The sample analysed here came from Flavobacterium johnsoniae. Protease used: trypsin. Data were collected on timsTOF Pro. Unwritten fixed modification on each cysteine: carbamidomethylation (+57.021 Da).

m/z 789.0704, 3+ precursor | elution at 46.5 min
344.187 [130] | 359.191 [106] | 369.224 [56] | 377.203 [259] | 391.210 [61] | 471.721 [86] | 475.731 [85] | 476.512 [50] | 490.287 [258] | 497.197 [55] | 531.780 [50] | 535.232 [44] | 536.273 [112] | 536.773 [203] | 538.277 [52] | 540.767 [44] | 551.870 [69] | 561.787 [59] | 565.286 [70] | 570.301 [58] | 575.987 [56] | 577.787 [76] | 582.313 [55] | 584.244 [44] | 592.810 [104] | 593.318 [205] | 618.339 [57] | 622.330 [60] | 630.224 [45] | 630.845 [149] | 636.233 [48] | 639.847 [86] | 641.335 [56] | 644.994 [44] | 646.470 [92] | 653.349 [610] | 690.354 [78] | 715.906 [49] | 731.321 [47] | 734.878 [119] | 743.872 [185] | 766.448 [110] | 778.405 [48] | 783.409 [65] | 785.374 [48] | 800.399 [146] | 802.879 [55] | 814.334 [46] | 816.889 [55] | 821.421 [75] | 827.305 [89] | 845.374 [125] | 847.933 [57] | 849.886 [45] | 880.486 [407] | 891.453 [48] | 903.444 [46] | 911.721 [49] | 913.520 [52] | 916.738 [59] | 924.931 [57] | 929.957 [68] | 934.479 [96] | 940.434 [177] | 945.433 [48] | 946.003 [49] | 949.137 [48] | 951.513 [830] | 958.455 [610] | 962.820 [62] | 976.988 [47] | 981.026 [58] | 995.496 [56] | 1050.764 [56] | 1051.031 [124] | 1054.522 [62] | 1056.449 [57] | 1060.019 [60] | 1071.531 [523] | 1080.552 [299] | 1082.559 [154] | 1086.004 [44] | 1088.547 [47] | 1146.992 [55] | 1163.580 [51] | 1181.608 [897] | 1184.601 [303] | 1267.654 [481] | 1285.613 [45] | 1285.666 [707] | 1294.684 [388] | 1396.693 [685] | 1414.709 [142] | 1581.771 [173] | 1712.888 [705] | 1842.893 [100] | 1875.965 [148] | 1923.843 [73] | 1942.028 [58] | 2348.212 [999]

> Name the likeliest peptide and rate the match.
KTNPDDSSLILTEANLYLETK (confident)

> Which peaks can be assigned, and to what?
344.187 [b3], 359.191 [y3-H2O], 377.203 [y3], 490.287 [y4], 531.780 [y9-H2O++], 536.273 [b10++], 592.810 [b11++], 653.349 [y5], 766.448 [y6], 783.409 [parent-NH3+++], 800.399 [b15++], 845.374 [b8], 847.933 [b16-H2O++], 880.486 [y7], 929.957 [b17-NH3++], 934.479 [y8-NH3], 940.434 [b9-H2O], 951.513 [y8], 958.455 [b9], 1051.031 [b19-NH3++], 1054.522 [b10-NH3], 1060.019 [y19-NH3++], 1071.531 [b10], 1080.552 [y9], 1163.580 [y10-H2O], 1181.608 [y10], 1184.601 [b11], 1267.654 [b12-H2O], 1285.666 [b12], 1294.684 [y11], 1396.693 [b13-H2O], 1414.709 [b13], 1581.771 [b15-H2O], 1712.888 [b16], 1875.965 [b17]

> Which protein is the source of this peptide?
Tetratricopeptide repeat-containing protein (SAMN05444388_105333, A0A1M5PDG3), residues 259 to 279.

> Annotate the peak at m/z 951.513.
m/z 951.513 is labelled y8, which refers to the last 8 residues (ANLYLETK), charge 1+.

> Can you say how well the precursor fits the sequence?
The mass error is -7.0 ppm, as the calculated m/z is 789.0760.